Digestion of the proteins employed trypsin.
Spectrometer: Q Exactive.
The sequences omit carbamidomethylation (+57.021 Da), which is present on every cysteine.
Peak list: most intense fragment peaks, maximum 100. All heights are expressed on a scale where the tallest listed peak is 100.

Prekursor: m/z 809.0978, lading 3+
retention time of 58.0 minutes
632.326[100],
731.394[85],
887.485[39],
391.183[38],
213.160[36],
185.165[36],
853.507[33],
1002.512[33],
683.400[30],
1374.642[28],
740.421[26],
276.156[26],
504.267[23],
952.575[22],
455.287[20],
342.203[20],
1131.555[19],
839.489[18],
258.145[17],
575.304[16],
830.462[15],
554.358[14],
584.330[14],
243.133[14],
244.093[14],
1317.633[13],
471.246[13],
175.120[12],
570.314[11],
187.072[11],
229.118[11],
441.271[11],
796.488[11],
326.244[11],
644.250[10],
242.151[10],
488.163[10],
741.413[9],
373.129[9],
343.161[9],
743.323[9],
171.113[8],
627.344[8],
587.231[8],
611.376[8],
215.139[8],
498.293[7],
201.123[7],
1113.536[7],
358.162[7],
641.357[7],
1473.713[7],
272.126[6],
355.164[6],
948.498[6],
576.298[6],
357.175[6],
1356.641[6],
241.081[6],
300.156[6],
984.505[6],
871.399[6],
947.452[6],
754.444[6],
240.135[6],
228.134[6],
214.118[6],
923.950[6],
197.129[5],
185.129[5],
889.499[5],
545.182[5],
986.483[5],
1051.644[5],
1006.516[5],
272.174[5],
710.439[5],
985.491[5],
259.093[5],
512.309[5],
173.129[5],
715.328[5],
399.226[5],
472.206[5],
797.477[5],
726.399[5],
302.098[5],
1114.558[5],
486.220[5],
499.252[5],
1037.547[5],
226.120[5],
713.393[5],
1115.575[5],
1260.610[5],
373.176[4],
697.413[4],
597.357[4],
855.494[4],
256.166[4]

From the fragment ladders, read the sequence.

In neutral form, the 3+ precursor at m/z 809.0978 has a mass of 2424.272 Da.

Take water plus a proton (19.018) as the start and read the y series from the C-terminus:
y2 276.156: +257.138 = a gap, perhaps E + K, or R + T
y3 391.183: +115.027 = D
y4 504.267: +113.084 = L/I
y5 575.304: +71.037 = A
y6 632.326: +57.022 = G
y7 731.394: +99.068 = V
y8 830.462: +99.068 = V
y9 887.485: +57.023 = G
y10 1002.512: +115.027 = D
y11 1131.555: +129.043 = E
y12 1260.610: +129.055 = E
y13 1317.633: +57.023 = G
y14 1374.642: +57.009 = G
y15 1473.713: +99.071 = V
Remainder from the last y ion to MH+: 951.57 = a gap that this step does not resolve

b fragments, read from the N-terminus, starting with one proton (1.007):
b2 213.160: +212.153 = a gap, perhaps L/I + V
b3 326.244: +113.084 = L/I
b4 455.287: +129.043 = E
b5 554.358: +99.071 = V
b6 683.400: +129.042 = E
b7 796.488: +113.088 = L/I
b8 853.507: +57.019 = G
b9 952.575: +99.068 = V
b10 1051.644: +99.069 = V

Combined: (212.153 Da)LEVELGVVGGEEDGVVGALD(257.138 Da). These steps give only the mass of each gap. I and L are not distinguished.

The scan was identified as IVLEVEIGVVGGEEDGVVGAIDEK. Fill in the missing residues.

Gap 212.153 -> IV (212.152)
Gap 257.138 -> EK (257.138)
The whole peptide comes to 2424.264 Da, against 2424.272 measured.

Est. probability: 0.99
Assigned peaks:
* 632.326 = y6
* 731.394 = y7
* 887.485 = y9
* 391.183 = y3
* 213.160 = b2
* 185.165 = a2
* 853.507 = b8
* 1002.512 = y10
* 683.400 = b6
* 1374.642 = y14
* 276.156 = y2
* 504.267 = y4
* 952.575 = b9
* 455.287 = b4
* 342.203 = VLE internal
* 1131.555 = y11
* 258.145 = y2-H2O
* 575.304 = y5
* 830.462 = y8
* 554.358 = b5
* 243.133 = LE internal
* 244.093 = GGE internal
* 1317.633 = y13
* 471.246 = LEVE internal
* 187.072 = GE internal
* 229.118 = EV internal
* 441.271 = VLEV internal
* 796.488 = b7
* 326.244 = b3
* 242.151 = GAI internal
* 343.161 = VGGE internal
* 171.113 = IG internal
* 215.139 = LE-CO internal
* 201.123 = EV-CO internal
* 1113.536 = y11-H2O
* 358.162 = EVE internal
* 1473.713 = y15
* 272.126 = DGV internal
* 357.175 = GAID internal
* 1356.641 = y14-H2O
* 241.081 = EE-H2O internal
* 300.156 = EIG internal
* 984.505 = y10-H2O
* 228.134 = VGA internal
* 214.118 = VGG internal
* 185.129 = AI internal
* 1051.644 = b10
* 985.491 = y10-NH3
* 259.093 = EE internal
* 399.226 = VEIG internal
* 302.098 = EDG internal
* 713.393 = y7-H2O
* 1260.610 = y12
* 373.176 = y3-H2O
* 256.166 = GVV internal